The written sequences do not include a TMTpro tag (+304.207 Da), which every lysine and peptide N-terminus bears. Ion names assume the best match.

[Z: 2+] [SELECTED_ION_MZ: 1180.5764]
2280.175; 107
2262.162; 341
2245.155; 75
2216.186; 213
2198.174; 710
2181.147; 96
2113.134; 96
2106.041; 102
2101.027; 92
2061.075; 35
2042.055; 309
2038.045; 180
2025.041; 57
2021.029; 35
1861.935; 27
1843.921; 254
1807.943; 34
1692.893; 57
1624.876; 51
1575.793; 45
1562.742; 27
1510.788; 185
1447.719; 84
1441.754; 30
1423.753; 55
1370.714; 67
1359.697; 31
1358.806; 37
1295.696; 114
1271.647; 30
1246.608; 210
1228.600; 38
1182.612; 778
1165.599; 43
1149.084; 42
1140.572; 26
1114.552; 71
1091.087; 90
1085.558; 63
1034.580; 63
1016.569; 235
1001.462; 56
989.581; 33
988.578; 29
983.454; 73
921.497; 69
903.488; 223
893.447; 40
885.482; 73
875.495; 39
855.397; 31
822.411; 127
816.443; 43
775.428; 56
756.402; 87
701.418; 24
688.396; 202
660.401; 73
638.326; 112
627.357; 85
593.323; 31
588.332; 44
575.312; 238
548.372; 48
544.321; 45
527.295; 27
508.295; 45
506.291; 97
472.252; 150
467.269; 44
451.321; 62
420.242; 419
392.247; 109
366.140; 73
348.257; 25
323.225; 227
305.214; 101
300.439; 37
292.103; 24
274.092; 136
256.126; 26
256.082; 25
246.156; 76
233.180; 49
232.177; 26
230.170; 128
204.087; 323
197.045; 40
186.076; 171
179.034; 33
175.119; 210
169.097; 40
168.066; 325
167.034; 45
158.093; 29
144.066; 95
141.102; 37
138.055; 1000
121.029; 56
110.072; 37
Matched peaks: y10-CH4SO at 1182.612 | b3-H3PO4 at 575.312 | b7-H3PO4 at 1016.569 | b6-H3PO4 at 903.488 | y10 at 1246.608 | y1 at 175.119 | b4-H3PO4 at 688.396 | y13-CH4SO at 1510.788 | y11-CH4SO at 1295.696 | b1 at 392.247 | tag ion at 305.214 | b2 at 506.291 | y6-CH4SO at 756.402 | y5-CH4SO at 627.357 | b6-H2O at 983.454 | b7 at 1114.552 | y9-CH4SO at 1085.558 | b5-H3PO4 at 775.428 | b6 at 1001.462 | y12-CH4SO at 1423.753 | y4 at 544.321 | y10-H2O at 1228.600 | b5-H2O at 855.397 | y11 at 1359.697 | y1-NH3 at 158.093 | y4-NH3 at 527.295
Top hit: SNS[+79.9663]ISQIPSLEEM[+15.9949]QQLR - medium / SNSIS[+79.9663]QIPSLEEM[+15.9949]QQLR - very low
Protein: TGF-beta-activated kinase 1 and MAP3K7-binding protein 2 (TAB2, Q9NYJ8) | Residues: 580-596 | Organism: Homo sapiens

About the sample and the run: Source species: Homo sapiens. Sample conditions: material: left ventricular myocardium. Proteins were cut into peptides with trypsin. Instrument: Q Exactive HF-X. Note that fragments of known charge are reported as if singly charged.